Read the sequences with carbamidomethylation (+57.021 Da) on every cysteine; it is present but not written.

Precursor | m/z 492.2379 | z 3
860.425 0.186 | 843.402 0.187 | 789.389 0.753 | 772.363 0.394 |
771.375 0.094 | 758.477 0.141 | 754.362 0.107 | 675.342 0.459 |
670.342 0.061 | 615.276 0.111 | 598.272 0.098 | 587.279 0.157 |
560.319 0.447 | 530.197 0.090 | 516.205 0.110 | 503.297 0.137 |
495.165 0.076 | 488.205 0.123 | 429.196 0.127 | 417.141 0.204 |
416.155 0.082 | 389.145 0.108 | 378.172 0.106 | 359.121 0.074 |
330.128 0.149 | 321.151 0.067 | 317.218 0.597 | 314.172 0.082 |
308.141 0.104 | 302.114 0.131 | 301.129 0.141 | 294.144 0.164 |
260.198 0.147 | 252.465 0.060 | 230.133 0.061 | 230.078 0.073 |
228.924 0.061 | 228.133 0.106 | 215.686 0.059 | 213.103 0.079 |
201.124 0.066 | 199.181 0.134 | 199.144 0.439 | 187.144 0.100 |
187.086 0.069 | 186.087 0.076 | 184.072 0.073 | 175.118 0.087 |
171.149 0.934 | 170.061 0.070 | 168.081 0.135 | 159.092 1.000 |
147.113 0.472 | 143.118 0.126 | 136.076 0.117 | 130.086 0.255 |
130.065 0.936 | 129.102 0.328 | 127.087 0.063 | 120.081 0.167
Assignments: y1 +K at 147.113, y2 +L at 260.198, y3 +G at 317.218, y4 +W at 503.297, y5 +G at 560.319, y6 +D at 675.342, y7 +N at 789.389, y8 +A at 860.425, b2 +VV at 199.144, b3 +D at 314.172, b4 +D at 429.196, b5 +W at 615.276, y1-H2O at 129.102, y1-NH3 at 130.086, y7-H2O at 771.375, y7-NH3 at 772.363, y8-NH3 at 843.402, a2 at 171.149, a5 at 587.279, int. AN at 186.087, int. ND at 230.078, int. GWG at 301.129, int. DW at 302.114, int. VDD at 330.128, int. DGWG at 416.155, int. DDW at 417.141, int. VDDW at 516.205, imm. W at 159.092
Best match: VVDDWANDGWGLK - 0.99
Chemical formula: C67H95N17O21; Monoisotopic mass: 1473.6888 Da; Precursor mass error: +2.1 ppm; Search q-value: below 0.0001; Protein: Calnexin (Canx, P35564); Location: 447-459; Organism: Mus musculus; Precursor neutral mass: 1473.692 Da

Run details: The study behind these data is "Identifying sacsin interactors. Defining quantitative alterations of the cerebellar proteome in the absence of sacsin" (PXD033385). The study covers Homo sapiens and Mus musculus. Sample conditions: strain: C57BL/6; material: cerebellum; genotype: wild type; extract: whole tissue lysate (8 M urea); method: Orbitrap Exploris 480. Peptides were produced with trypsin as the protease. Fragmentation mode: HCD.